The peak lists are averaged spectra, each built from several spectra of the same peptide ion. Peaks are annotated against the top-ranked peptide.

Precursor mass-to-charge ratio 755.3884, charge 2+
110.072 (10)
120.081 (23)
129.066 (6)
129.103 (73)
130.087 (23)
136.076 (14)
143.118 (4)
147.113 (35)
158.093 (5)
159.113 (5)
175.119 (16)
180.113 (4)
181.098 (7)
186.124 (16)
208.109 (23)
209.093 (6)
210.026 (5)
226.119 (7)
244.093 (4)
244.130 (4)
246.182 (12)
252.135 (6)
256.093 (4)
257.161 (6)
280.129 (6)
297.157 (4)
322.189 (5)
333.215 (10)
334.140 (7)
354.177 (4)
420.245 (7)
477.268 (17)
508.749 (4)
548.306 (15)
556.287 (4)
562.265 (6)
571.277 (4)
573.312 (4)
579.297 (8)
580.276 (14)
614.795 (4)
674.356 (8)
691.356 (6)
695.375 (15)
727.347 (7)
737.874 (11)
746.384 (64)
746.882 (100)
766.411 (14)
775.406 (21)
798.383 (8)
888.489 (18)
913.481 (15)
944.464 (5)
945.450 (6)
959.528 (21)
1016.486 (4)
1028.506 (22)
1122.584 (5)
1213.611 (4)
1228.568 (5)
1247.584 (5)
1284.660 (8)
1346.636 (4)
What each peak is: 120.081 [imm(F)], 129.066 [int(AG)], 129.103 [y1-H2O], 130.087 [y1-NH3], 147.113 [y1], 186.124 [int(GK)], 208.109 [b2-H2O], 209.093 [b2-NH3], 226.119 [b2], 244.130 [int(KD)], 246.182 [y2], 257.161 [int(AGK)], 280.129 [b3-NH3], 297.157 [b3], 333.215 [y3], 334.140 [int(DFA)], 354.177 [b4], 420.245 [y4], 477.268 [y5], 508.749 [b10-NH3^2], 548.306 [y6], 580.276 [b6-NH3], 691.356 [y14^2], 695.375 [y7], 727.347 [b7-NH3], 746.384 [p-H2O^2], 746.882 [p-NH3^2], 766.411 [y8], 798.383 [b8-NH3], 913.481 [y9], 944.464 [b9-H2O], 945.450 [b9-NH3], 1016.486 [b10-NH3], 1028.506 [y10], 1284.660 [y13], 1346.636 [b14-NH3]
First choice: QPAGKDFAFAGSSVK, 99%
Modified residues: none; Formula: C68H104N18O21; Theoretical neutral mass: 1508.7623 Da; Explained intensity: 74%; Protein match: Lysine/arginine/ornithine-binding periplasmic protein (argT, P09551); Residues: 194-208; Protein's organism: Escherichia coli

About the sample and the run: Sample: Escherichia coli. Peptides were fragmented with HCD.